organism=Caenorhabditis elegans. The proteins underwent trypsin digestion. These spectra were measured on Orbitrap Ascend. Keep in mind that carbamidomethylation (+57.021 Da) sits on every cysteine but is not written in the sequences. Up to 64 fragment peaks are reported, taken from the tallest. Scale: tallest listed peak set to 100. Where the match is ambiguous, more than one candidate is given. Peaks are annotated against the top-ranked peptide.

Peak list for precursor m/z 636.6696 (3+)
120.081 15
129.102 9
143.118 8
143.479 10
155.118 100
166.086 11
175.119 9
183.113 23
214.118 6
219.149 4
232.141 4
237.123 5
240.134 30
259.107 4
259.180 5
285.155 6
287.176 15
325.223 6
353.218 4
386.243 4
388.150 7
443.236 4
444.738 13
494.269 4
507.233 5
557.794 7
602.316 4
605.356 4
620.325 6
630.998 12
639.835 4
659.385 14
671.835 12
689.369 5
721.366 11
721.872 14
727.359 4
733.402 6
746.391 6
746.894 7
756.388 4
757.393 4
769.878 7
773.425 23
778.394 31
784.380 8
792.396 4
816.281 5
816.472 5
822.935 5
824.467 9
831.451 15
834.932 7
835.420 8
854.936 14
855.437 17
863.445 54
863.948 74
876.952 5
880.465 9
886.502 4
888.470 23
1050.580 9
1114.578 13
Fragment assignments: 175.119: y1 +R, 232.141: y2 +G, 507.233: y4 +M[Oxidation]Q, 733.402: y6 +LI, 880.465: y7 +F, 1114.578: y9 +PH, 557.794: y9²⁺, 671.835: y11²⁺ +NN, 721.366: y12²⁺ +V, 778.394: y13²⁺ +N, 834.932: y14²⁺ +L, 863.445: y15²⁺ +G, 183.113: b2 +[Delta:H(2)C(2)]-GV, 240.134: b3 +G, 353.218: b4 +L, 443.236: y4-CH4SO, 816.472: y7-CH4SO, 1050.580: y9-CH4SO, 639.835: y11-CH4SO²⁺, 689.369: y12-CH4SO²⁺, 746.391: y13-CH4SO²⁺, 769.878: y13-NH3²⁺, 831.451: y15-CH4SO²⁺, 854.936: y15-NH3²⁺, 155.118: a2, 325.223: a4, 630.998: prec-NH3³⁺, 214.118: int NV, 285.155: int GLN, 120.081: imm. F, 721.872: y12²⁺ M+1, 746.894: y13-CH4SO²⁺ M+1, 855.437: y15-NH3²⁺ M+1, 863.948: y15²⁺ M+1
Proposed sequence: [Delta:H(2)C(2)]-GVGLNVNNPHFLIM[Oxidation]QGR
Assignment confidence: 0.80
Not ruled out: -
Neutral mass: 1906.987 Da